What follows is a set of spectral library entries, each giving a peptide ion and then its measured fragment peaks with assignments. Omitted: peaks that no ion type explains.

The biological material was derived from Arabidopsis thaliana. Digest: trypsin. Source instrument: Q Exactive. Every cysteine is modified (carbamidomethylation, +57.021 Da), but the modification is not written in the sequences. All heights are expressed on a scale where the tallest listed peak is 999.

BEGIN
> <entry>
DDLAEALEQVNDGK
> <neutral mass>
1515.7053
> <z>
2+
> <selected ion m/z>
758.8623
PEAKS
344.142 624 [b3]
415.181 340 [b4]
433.205 412 [y4]
526.217 78 [b5-H2O]
532.275 319 [y5]
544.223 170 [b5]
597.257 50 [b6-H2O]
643.309 156 [y6-NH3]
660.336 244 [y6]
728.346 67 [b7]
771.364 139 [y7-H2O]
789.377 625 [y7]
902.461 727 [y8]
973.497 999 [y9]
1084.527 224 [b10]
1102.540 899 [y10]
1173.580 780 [y11]
END
Match confidence: high, 99%

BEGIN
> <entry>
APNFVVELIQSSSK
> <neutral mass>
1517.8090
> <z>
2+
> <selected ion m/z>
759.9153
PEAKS
408.213 128 [y4]
458.238 109 [int PNFV]
512.243 39 [b5-NH3]
519.242 42 [y5-NH3]
529.275 78 [b5]
536.271 165 [y5]
628.345 37 [b6]
649.354 147 [y6]
715.886 39 [y13-NH3^2+]
724.395 91 [y13^2+]
751.399 50 [precursor-NH3^2+]
762.440 186 [y7]
873.471 39 [y8-H2O]
891.482 389 [y8]
990.549 999 [y9]
1089.618 573 [y10]
1236.684 371 [y11]
1350.727 416 [y12]
END
Match confidence: high, 99%

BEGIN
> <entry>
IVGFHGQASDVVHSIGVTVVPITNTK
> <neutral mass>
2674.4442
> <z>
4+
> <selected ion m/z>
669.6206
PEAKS
337.197 136 [y6^2+]
463.250 137 [y4]
554.318 42 [b5]
576.337 91 [y5]
655.382 62 [y6-H2O]
673.393 859 [y6]
708.860 133 [b14-H2O^2+]
717.859 261 [b14^2+]
739.398 30 [b7]
765.403 186 [b15-H2O^2+]
772.455 90 [y7]
774.401 112 [b15^2+]
793.903 53 [b16-H2O^2+]
802.910 468 [b16^2+]
810.428 30 [b8]
843.445 31 [b17-H2O^2+]
852.453 322 [b17^2+]
871.534 18 [y8]
893.967 999 [b18-H2O^2+]
897.462 18 [b9]
902.974 209 [b18^2+]
943.503 156 [b19-H2O^2+]
952.514 82 [b19^2+]
1012.488 91 [b10]
1111.555 120 [b11]
1210.626 307 [b12]
1347.682 72 [b13]
END
Match confidence: high, 99%

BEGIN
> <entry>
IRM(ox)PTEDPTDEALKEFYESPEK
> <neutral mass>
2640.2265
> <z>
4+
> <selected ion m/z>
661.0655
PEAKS
421.195 76 [b7-H2O^2+]
430.201 98 [b7^2+]
460.235 317 [y4]
514.217 101 [int PTDEA]
578.778 95 [y9^2+]
589.281 193 [y5]
594.957 296 [y15^3+]
597.323 71 [b5-H2O]
615.328 158 [b5]
627.299 76 [int PTDEAL]
670.847 97 [y11^2+]
726.357 107 [b6-H2O]
735.367 204 [y12^2+]
744.370 248 [b6]
752.344 239 [y6]
784.363 97 [y13-NH3^2+]
792.885 417 [y13^2+]
795.403 700 [b7-CH4SO]
841.387 119 [b7-H2O]
843.403 532 [y14^2+]
859.390 603 [b7]
882.932 236 [y15-H2O^2+]
891.933 999 [y15^2+]
899.418 357 [y7]
945.462 104 [b16^2+]
949.444 217 [y16^2+]
1010.454 102 [y8-H2O]
1013.970 65 [y17^2+]
1028.461 489 [y8]
1156.559 521 [y9]
1269.641 273 [y10]
1323.627 97 [y11-NH3]
1340.678 178 [y11]
END
Match confidence: high, 99%

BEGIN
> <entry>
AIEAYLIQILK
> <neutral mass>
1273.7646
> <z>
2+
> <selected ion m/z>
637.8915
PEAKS
501.340 371 [y4]
614.429 625 [y5]
727.519 570 [y6]
890.569 715 [y7]
961.608 730 [y8]
1090.648 999 [y9]
END
Match confidence: high, 99%

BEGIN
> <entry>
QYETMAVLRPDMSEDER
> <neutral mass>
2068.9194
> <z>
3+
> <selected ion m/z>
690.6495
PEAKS
304.167 424 [y2]
505.193 106 [b4-NH3]
567.748 56 [y9^2+]
618.225 45 [y5-NH3]
624.290 179 [y10^2+]
635.249 40 [b5-H2O]
643.810 42 [b11-H2O^2+]
665.313 19 [y11-NH3^2+]
673.825 272 [y11^2+]
684.641 888 [precursor-H2O^3+]
709.347 764 [y12^2+]
766.303 178 [y6]
774.859 524 [y13^2+]
825.385 743 [y14^2+]
874.889 240 [b15-H2O^2+]
880.903 189 [y15-H2O^2+]
889.913 999 [y15^2+]
971.438 230 [y16^2+]
978.387 290 [y8]
1230.540 73 [y10-NH3]
1346.614 224 [y11]
END
Match confidence: high, 99%